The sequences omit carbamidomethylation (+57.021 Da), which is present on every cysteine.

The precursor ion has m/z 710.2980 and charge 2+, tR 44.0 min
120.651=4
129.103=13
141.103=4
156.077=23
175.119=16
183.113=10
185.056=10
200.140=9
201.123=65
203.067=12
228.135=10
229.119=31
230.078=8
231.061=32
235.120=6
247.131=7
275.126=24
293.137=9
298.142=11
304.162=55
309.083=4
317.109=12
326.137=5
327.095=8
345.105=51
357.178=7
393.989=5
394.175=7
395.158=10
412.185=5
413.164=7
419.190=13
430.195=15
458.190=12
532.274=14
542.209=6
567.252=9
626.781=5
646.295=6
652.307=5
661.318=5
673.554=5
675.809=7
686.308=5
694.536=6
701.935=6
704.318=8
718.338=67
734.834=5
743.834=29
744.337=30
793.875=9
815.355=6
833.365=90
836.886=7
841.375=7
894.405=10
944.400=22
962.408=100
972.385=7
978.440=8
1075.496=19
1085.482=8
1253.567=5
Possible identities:
#1 DDNLEDGEIDER | 99%
Chemical formula: C55H86N16O28 | Theoretical neutral mass: 1418.5797 Da | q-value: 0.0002 | Order not fixed by the main ion series: none
Explained peaks:
120.651=4 none
129.103=13 none
141.103=4 none
156.077=23 none
175.119=16 y1
183.113=10 none
185.056=10 none
200.140=9 internal NL-CO
201.123=65 internal ID-CO
203.067=12 a2
228.135=10 internal NL
229.119=31 internal ID
230.078=8 internal DN
231.061=32 b2
235.120=6 none
247.131=7 none
275.126=24 none
293.137=9 none
298.142=11 none
304.162=55 y2
309.083=4 none
317.109=12 a3
326.137=5 none
327.095=8 b3-H2O
345.105=51 b3
357.178=7 internal NLE
393.989=5 none
394.175=7 none
395.158=10 none
412.185=5 none
413.164=7 none
419.190=13 y3
430.195=15 a4
458.190=12 b4
532.274=14 y4
542.209=6 none
567.252=9 none
626.781=5 none
646.295=6 none
652.307=5 none
661.318=5 y5
673.554=5 none
675.809=7 none
686.308=5 none
694.536=6 none
701.935=6 none
704.318=8 none
718.338=67 y6
734.834=5 none
743.834=29 none
744.337=30 none
793.875=9 none
815.355=6 y7-H2O
833.365=90 y7
836.886=7 none
841.375=7 none
894.405=10 none
944.400=22 y8-H2O
962.408=100 y8
972.385=7 none
978.440=8 none
1075.496=19 y9
1085.482=8 none
1253.567=5 none

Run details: Digestion of the proteins employed Asp-N. Data were collected with HCD fragmentation on Orbitrap Exploris 480.